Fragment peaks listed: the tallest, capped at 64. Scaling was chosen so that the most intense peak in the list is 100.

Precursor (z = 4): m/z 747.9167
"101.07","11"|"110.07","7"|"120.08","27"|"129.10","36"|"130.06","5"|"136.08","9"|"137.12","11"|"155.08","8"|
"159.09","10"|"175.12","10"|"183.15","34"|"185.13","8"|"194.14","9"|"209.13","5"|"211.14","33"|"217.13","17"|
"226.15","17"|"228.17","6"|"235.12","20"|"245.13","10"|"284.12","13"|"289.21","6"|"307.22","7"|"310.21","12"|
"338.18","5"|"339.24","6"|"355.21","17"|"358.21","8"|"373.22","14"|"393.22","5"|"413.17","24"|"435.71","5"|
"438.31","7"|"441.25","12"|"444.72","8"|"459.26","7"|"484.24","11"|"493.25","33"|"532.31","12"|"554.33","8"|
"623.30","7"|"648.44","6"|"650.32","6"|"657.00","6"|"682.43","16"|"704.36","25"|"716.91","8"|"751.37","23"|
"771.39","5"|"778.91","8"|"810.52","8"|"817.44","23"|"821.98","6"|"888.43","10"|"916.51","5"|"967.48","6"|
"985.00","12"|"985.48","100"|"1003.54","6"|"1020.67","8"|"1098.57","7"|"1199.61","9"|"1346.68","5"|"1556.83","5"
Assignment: KPFPLVKPLPGEEPLFTIPHTQEAFR (secure)
Elemental formula: C143H218N34O36; Intensity explained: 77%; Bond coverage: 15 of 25; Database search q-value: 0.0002; Species: Homo sapiens; Measured neutral mass: 2987.638 Da; Order not shown by the fragments: K1-P2, P4-V6, P8-L9, P10-E13, P14-L15, Q22-E23, A24-F25
What each peak is: 101.07 [imm Q]; 110.07 [imm H]; 120.08 [imm F]; 155.08 [internal-PG]; 175.12 [y1]; 183.15 [internal-PL-CO]; 209.13 [b2-NH3]; 211.14 [internal-PL]; 217.13 [internal-PF-CO]; 226.15 [b2]; 228.17 [internal-VK]; 235.12 [internal-PH]; 245.13 [internal-PF]; 284.12 [internal-PGE]; 310.21 [internal-PLV]; 339.24 [internal-KPL]; 355.21 [b3-H2O]; 358.21 [internal-FPL]; 373.22 [b3]; 393.22 [y3]; 413.17 [internal-PGEE]; 435.71 [y7-H2O++]; 438.31 [internal-PLVK]; 444.72 [y7++]; 459.26 [internal-PLFT]; 484.24 [y8-H2O++]; 493.25 [y8++]; 554.33 [internal-PFPLV]; 623.30 [internal-PLPGEE]; 648.44 [internal-PLVKPL]; 650.32 [y5]; 657.00 [y17+++]; 682.43 [b6]; 716.91 [b13++]; 751.37 [y6]; 778.91 [y13++]; 810.52 [b7]; 821.98 [b15++]; 888.43 [y7]; 967.48 [y8-H2O]; 985.00 [y17++]; 985.48 [y8]; 1020.67 [b9]; 1098.57 [y9]; 1199.61 [y10]; 1346.68 [y11]; 1556.83 [y13]

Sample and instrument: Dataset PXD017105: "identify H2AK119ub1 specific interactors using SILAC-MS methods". The material is from Homo sapiens. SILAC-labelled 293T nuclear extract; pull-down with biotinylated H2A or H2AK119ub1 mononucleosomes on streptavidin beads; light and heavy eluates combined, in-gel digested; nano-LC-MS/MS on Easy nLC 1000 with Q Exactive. Conditions of this sample: strain: HEK293T; material: nuclear extract pull-down; extract: mononucleosome pull-down, in-gel digest; bait: H2AK119ub1 mononucleosome and unmodified H2A mononucleosome mixed. The sample was digested using trypsin. The peptide ions were fragmented by HCD; the mass spectrometer was Q Exactive.